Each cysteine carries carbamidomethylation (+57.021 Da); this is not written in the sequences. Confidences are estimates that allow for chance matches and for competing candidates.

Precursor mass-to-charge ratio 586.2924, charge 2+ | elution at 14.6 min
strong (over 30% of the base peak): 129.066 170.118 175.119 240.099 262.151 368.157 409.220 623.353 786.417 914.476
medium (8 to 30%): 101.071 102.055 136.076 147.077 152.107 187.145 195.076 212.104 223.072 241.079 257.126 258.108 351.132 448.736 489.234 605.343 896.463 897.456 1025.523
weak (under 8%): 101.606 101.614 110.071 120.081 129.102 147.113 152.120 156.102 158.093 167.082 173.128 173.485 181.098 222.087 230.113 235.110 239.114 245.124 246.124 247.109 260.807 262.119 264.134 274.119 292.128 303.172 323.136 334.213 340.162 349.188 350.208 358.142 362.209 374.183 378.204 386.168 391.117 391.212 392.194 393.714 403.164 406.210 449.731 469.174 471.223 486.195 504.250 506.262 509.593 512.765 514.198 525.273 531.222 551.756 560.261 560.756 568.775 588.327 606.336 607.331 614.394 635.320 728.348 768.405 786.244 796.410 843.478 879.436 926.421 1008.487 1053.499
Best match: EQQYK(hib)FSR, 0.90
Theoretical neutral mass: 1170.5669 Da
Intensity explained: 68%
Bond coverage: 6 of 7
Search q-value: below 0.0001
Taxon: Mus musculus
Observed mass: 1170.570 Da
Stretches of unproven order: E1-Q2
Peak assignments: y(1) (175.119); y(2) (262.151); y(3) (409.220); y(4) (623.353); y(5) (786.417); y(5)^2+ (393.714); y(6) (914.476); b(2) (258.108); b(3) (386.168); y(1)-NH3 (158.093); y(2)-NH3 (245.124); y(3)-H2O (391.212); y(3)-NH3 (392.194); y(4)-H2O (605.343); y(4)-H2O^2+ (303.172); y(5)-H2O (768.405); y(6)-H2O (896.463); y(6)-NH3 (897.456); y(6)-H2O^2+ (448.736); y(7)-H2O^2+ (512.765); b(2)-H2O (240.099); b(3)-H2O (368.157); b(4)-H2O (531.222); a(1) (102.055); a(2) (230.113); internal FS (235.110); internal QQ (257.126); internal QY-CO (264.134); internal QY (292.128); internal K(hib)F-CO (334.213); internal YK(hib)-CO (350.208); internal K(hib)F (362.209); internal YK(hib) (378.204); internal QYK(hib) (506.262); internal YK(hib)F (525.273); imm. Q (101.071); imm. F (120.081); imm. Y (136.076)

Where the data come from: The sample was sourced from Mus musculus. Protease used: trypsin. The mass spectrometer used was Q Exactive Plus, with HCD as the fragmentation method.